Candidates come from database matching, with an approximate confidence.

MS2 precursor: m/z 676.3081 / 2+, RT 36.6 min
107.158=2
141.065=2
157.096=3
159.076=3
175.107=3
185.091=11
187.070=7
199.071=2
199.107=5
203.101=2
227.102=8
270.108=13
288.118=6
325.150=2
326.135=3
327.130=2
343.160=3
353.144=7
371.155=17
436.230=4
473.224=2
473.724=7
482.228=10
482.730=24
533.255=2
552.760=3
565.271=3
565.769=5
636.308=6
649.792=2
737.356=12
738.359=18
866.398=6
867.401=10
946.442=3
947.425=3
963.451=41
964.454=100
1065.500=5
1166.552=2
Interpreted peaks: 436.230 y3 +NFR, 565.271 y4 +E, 636.308 y5 +A, 737.356 y6 +T, 866.398 y7 +E, 963.451 y8 +P, 482.228 y8²⁺, 187.070 b2 +AD, 288.118 b3 +T, 473.224 y8-H2O²⁺, 270.108 b3-H2O, 371.155 b4-H2O, 159.076 a2
Call: ADTTPETAENFR
How sure: secure, 99%
Competing matches: none found
Modifications: none
Mass error: -2.6 ppm
Share of listed intensity explained: 35%
Backbone bonds with an ion: 8 of 11
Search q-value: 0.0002
Source protein: Peptidyl-prolyl cis-trans isomerase CYP19-1 (CYP19-1, Q38900)
Organism: Arabidopsis thaliana
Precursor neutral mass: 1350.602 Da
Order not shown by the fragments: A1-D2, N10-R12

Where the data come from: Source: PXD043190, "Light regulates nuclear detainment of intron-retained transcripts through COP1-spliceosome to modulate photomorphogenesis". The sample under study is from Arabidopsis thaliana. Sample details: genotype: DCS2 overexpression (YFP tag); treatment: immunoprecipitation bait DCS2 (YFP tag). Peptides were produced with trypsin as the protease. The instrument was Orbitrap Fusion, and the fragmentation method was HCD.